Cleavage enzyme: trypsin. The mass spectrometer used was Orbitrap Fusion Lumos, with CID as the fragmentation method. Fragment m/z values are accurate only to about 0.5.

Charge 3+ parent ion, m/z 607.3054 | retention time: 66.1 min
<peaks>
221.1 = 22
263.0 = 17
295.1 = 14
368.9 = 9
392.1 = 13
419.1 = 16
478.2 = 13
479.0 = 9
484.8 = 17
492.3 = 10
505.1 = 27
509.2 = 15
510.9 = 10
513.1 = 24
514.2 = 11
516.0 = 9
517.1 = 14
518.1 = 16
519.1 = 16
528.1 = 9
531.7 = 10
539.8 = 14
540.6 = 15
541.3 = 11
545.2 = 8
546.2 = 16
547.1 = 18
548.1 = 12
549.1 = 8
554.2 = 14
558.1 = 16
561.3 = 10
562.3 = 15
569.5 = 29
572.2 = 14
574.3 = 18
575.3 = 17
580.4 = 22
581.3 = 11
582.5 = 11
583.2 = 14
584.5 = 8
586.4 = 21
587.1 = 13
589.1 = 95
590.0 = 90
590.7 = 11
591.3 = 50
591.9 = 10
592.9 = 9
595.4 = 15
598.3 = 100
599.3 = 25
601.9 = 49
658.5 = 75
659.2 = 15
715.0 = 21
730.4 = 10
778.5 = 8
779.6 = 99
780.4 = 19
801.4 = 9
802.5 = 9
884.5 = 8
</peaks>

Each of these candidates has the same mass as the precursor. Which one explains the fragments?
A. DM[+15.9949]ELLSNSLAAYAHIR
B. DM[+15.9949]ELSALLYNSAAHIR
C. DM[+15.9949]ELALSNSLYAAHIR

A = DM[+15.9949]ELLSNSLAAYAHIR. Matched b and y ion counts: 11 for A, 7 for B and 7 for C.

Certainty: secure, 99%
Identified fragments: b2 = 263.0, b3 = 392.1, b4 = 505.1, y11 2+ = 601.9, y12 2+ = 658.5, y13 2+ = 715.0, y6 = 730.4, y14 2+ = 779.6, y7 = 801.4